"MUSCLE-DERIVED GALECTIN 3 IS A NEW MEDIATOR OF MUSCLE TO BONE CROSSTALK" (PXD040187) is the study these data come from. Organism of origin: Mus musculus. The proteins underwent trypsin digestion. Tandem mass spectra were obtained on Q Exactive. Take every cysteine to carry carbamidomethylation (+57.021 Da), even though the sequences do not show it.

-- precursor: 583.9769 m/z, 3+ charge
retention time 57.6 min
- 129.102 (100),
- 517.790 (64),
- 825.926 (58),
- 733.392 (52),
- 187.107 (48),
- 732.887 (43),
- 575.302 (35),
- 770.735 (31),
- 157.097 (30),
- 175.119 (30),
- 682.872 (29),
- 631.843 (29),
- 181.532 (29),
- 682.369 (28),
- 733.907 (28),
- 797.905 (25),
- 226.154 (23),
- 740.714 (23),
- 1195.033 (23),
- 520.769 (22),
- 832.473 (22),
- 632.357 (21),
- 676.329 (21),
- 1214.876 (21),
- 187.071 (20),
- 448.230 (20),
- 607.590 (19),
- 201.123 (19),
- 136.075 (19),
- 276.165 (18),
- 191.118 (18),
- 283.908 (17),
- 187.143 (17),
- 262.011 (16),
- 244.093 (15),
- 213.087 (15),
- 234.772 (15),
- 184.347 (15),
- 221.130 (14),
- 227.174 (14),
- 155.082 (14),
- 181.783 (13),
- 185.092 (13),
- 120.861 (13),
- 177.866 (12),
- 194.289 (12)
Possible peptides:
  VGETTIDLENRFLSR, 99%
Modifications: none; Molecular formula: C75H124N22O26; Calculated monoisotopic mass: 1748.9057 Da; Matched intensity: 42%; Protein match: Myoferlin (Myof, Q69ZN7); Residues: 1621-1635; Taxon: Mus musculus; Precursor neutral mass: 1748.909 Da; Residues the ladder does not order: L8-S14
Ions assigned: 175.119: y1; 517.790: y8^2+; 575.302: y9^2+; 631.843: y10^2+; 682.369: y11^2+; 732.887: y12^2+; 825.926: y14^2+; 157.097: b2; 129.102: a2; 682.872: y11^2+ M+1; 733.392: y12^2+ M+1